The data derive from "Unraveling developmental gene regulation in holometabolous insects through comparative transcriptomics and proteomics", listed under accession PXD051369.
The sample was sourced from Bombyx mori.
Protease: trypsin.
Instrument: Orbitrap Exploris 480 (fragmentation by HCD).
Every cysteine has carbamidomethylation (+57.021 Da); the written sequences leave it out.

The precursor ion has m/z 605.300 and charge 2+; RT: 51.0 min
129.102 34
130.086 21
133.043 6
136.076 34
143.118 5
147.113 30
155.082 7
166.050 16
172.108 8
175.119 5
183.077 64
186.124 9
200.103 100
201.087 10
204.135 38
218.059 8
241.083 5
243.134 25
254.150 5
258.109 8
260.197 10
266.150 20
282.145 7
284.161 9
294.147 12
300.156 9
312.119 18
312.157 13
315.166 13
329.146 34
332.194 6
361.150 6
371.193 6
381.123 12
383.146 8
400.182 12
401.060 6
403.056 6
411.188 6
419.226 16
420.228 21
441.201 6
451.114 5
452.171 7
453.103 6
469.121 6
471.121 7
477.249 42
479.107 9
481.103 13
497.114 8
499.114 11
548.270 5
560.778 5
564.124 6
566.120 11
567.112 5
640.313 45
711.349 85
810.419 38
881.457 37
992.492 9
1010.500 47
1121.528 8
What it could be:
  AQEAVAYGCIK	99%
Explained intensity: 69%; Backbone bonds with an ion: 9 of 10; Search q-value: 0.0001
Peaks accounted for:
- y1-H2O, 129.102
- y1-NH3, 130.086
- immonium C(cam), 133.043
- immonium Y, 136.076
- y1, 147.113
- a2, 172.108
- b2-NH3, 183.077
- b2, 200.103
- int. EA, 201.087
- int. GC, 218.059
- int. QE, 258.109
- y2, 260.197
- int. EAV-H2O, 282.145
- int. EAV, 300.156
- b3-NH3, 312.119
- b3, 329.146
- int. EAVA, 371.193
- int. YGC, 381.123
- b4, 400.182
- y3, 420.228
- y4, 477.249
- y10-H2O++, 560.778
- y5, 640.313
- y6, 711.349
- y7, 810.419
- y8, 881.457
- y9-H2O, 992.492
- y9, 1010.500
- y10-NH3, 1121.528